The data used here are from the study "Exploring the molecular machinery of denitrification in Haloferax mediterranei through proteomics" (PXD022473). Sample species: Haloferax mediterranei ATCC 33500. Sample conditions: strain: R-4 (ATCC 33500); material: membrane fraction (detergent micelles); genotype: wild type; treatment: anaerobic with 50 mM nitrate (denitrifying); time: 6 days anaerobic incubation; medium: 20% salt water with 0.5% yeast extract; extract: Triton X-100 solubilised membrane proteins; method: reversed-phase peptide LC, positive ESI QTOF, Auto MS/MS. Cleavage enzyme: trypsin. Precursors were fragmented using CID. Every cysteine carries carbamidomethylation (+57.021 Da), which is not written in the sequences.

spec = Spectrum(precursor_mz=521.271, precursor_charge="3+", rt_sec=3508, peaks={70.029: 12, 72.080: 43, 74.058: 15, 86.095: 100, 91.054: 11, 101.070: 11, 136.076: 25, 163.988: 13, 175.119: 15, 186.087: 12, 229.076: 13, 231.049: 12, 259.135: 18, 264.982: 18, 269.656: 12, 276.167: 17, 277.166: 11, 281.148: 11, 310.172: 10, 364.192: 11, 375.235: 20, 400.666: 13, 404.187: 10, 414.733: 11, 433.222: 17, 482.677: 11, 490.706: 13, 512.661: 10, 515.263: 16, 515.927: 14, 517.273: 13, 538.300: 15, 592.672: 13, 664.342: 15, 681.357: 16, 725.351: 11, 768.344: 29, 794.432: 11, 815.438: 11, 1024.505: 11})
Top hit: LDTHLTLDDYVTR
Confidence: 0.90
Modified residues: none
Calculated mass: 1560.7784 Da
From protein: Poly(3-hydroxyalkanoate) polymerase subunit PhaC (phaC, I3R9Z4)
Species: Haloferax mediterranei
Neutral mass: 1560.791 Da
Residues whose order the peaks leave open: L1-T6
Marked peaks: {"V immonium": 72.080, "L/I immonium": 86.095, "Y immonium": 136.076, "y(1)": 175.119, "y(2)-NH3": 259.135, "y(4)(2+)": 269.656, "y(2)": 276.167, "y(3)": 375.235, "precursor-H2O(3+)": 515.263, "y(4)": 538.300, "b(6)": 681.357, "y(6)": 768.344, "b(7)": 794.432, "b(9)": 1024.505}